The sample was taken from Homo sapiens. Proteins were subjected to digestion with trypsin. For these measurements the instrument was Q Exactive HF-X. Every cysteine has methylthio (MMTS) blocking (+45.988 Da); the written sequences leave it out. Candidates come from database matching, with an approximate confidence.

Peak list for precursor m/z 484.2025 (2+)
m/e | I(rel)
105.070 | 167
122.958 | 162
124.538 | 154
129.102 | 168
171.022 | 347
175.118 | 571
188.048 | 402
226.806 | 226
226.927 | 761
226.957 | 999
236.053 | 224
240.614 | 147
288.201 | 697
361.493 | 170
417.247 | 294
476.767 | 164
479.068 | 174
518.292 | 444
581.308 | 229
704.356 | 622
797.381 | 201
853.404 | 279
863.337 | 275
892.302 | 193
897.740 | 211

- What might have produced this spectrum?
  - NCGETELR (prob. 99%)

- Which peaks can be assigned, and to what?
  175.118,y1
236.053,a2
288.201,y2
417.247,y3
518.292,y4
704.356,y6

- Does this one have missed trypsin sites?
  It has none.

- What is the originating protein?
  DAZ-associated protein 1 (DAZAP1, Q96EP5), residues 123 to 130.

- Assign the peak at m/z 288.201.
  The signal at m/z 288.201 is annotated y2: the last 2 residues (LR), charge 1+.

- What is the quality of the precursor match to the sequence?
  Theoretical m/z 484.2022; mass error +0.6 ppm.